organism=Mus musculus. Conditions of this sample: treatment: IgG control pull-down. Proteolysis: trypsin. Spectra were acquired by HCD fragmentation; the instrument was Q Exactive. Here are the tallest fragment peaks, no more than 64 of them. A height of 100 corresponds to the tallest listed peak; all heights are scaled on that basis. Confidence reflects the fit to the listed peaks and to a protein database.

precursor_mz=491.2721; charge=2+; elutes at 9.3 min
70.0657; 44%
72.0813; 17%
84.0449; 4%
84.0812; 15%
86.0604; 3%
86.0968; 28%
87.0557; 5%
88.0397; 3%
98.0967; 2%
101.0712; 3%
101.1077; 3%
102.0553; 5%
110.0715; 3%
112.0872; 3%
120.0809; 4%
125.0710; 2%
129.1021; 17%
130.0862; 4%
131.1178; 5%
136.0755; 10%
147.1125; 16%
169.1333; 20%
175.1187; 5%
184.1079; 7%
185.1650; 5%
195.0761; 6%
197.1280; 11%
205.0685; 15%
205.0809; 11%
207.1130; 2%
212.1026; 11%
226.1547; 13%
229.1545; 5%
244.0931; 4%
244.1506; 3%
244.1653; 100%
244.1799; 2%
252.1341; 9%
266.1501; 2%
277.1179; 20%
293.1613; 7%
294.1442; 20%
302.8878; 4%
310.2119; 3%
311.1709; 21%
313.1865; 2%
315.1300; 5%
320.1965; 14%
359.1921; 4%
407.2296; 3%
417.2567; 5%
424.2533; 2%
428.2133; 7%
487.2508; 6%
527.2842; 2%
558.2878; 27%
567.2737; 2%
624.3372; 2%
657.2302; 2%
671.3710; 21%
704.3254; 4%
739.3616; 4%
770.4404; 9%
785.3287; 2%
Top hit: NPVIAQDPK
Certainty: almost certain
Modified residues: none | Molecular formula: C43H72N12O14 | Monoisotopic mass: 980.5291 Da | Matched intensity: 75% | Bonds covered: 7 of 8 | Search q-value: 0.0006 | Taxon: Mus musculus | Order not shown by the fragments: N1-P2
Fragment matches: 70.07 imm. P; 72.08 imm. V; 84.04 imm. Q-NH3; 84.08 imm. K-NH3; 86.10 imm. L/I; 87.06 a1; 88.04 imm. D; 101.07 imm. Q; 101.11 imm. K; 129.10 y1-H2O; 130.09 y1-NH3; 147.11 y1; 169.13 int(PV-CO); 184.11 a2; 195.08 b2-NH3; 197.13 int(PV); 212.10 b2; 226.15 y2-H2O; 244.09 int(QD); 244.17 y2; 293.16 b3-H2O; 294.14 b3-NH3; 310.21 int(PVI); 311.17 b3; 313.19 int(IAQ); 315.13 int(AQD); 359.19 y3; 407.23 b4-NH3; 424.25 b4; 428.21 int(IAQD); 487.25 y4; 558.29 y5; 624.34 int(PVIAQD); 671.37 y6; 770.44 y7